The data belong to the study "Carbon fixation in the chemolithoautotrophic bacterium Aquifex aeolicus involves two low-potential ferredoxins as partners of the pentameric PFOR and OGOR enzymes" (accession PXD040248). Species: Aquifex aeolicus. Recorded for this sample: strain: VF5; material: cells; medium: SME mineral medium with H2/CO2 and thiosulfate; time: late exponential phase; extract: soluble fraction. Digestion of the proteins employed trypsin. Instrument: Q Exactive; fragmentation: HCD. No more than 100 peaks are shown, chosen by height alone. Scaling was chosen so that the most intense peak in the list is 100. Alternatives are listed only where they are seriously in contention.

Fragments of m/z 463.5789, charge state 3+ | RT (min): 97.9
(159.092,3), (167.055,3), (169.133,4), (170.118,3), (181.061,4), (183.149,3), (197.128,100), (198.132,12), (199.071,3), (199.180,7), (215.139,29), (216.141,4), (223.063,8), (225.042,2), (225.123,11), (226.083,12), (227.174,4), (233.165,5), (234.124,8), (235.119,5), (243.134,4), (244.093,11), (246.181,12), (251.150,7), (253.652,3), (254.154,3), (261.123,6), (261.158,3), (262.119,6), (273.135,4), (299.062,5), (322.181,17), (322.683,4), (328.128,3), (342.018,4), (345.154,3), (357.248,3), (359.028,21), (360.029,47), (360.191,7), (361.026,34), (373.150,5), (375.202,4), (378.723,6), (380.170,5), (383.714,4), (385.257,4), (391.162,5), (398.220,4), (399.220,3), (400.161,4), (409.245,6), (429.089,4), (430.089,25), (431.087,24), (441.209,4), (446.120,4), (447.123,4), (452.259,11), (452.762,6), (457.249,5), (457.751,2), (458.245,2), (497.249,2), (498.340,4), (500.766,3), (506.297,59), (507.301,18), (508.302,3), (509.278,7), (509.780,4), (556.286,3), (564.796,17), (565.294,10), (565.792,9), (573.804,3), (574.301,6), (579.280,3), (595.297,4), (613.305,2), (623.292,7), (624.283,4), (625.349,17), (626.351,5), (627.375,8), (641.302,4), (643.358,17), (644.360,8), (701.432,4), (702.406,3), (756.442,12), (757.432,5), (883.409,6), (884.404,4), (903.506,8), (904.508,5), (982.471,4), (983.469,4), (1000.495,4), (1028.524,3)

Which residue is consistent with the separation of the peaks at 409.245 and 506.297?
Gap 97.052: proline (P), residue mass 97.053.

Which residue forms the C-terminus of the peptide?
Lysine, K.

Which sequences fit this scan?
EIENFLHPYVK
Assignment confidence: secure

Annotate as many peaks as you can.
506.30 is y4, 215.14 is a2, 507.30 is y4 M+1, 564.80 is y9-18^2, 643.36 is y5, 322.18 is y5^2, 246.18 is y2, 756.44 is y6, 452.26 is y7^2, 225.12 is b2-18, 565.29 is y9-18^2 M+1, 565.79 is y9-18^2 M+2, 644.36 is y5 M+1, 903.51 is y7, 360.19 is internal-PYV, 509.28 is y8^2, 452.76 is y7^2 M+1, 409.25 is y3, 378.72 is y6^2, 904.51 is y7 M+1, 391.16 is internal-ENF, 373.15 is internal-ENF-18, 243.13 is b2, 509.78 is y8^2 M+1, 398.22 is internal-FLH, 216.14 is a2 M+1, 375.20 is internal-NFL, 322.68 is y5^2 M+1, 573.80 is y9^2, 508.30 is y4 M+2, 253.65 is y4^2, 500.77 is y8-17^2, 613.31 is b10-17^2, 497.25 is internal-HPYV

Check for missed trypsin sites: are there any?
Zero missed sites.

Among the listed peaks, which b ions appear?
b2.